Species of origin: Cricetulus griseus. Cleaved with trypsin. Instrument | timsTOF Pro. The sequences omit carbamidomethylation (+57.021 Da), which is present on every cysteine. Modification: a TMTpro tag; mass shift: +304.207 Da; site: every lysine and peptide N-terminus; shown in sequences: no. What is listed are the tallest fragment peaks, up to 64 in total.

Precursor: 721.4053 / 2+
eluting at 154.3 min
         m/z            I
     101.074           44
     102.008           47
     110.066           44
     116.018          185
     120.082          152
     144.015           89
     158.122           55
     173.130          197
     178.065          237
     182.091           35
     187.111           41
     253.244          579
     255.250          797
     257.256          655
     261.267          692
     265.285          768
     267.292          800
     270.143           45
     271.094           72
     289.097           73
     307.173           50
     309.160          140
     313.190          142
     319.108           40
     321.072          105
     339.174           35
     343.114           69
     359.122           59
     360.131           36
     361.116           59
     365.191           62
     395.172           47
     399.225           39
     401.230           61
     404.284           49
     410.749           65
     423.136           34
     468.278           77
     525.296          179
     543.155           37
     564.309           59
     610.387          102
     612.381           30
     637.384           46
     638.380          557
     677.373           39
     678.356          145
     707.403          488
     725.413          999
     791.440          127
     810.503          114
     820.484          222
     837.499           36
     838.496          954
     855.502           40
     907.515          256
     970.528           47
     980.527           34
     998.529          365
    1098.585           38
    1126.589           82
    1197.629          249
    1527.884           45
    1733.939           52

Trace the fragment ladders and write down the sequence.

The precursor, m/z 721.4053 with charge state 2+, has neutral mass 1440.796 Da.

b ladder (N-terminus first), start = proton (1.007):
b1 468.278: +467.271 = Y with the terminal +304.21
b2 525.296: +57.018 = G
b3 638.380: +113.084 = L/I
b4 725.413: +87.033 = S
b5 838.496: +113.083 = L/I
b6 998.529: +160.033 = C(+57.02)
b7 1126.589: +128.060 = Q
b8 1197.629: +71.040 = A
(MH+ - H2O) less the final b ion: 226.16 = a gap consistent with L/I + L/I

Putting the steps together: YGLSLCQA<226.16>. This is not a full sequence. I and L are not distinguished.

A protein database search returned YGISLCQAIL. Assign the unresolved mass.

226.16 = IL (calculated 226.168)
The peptide's calculated mass is 1440.797 Da.

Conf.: 0.99
Peak annotations:
* 468.278 = b1
* 525.296 = b2
* 638.380 = b3
* 725.413 = b4
* 838.496 = b5
* 998.529 = b6
* 1126.589 = b7
* 1197.629 = b8
* 707.403 = b4-H2O
* 820.484 = b5-H2O
* 980.527 = b6-H2O
* 610.387 = a3
* 810.503 = a5
* 970.528 = a6
* 1098.585 = a7
* 360.131 = internal-CQA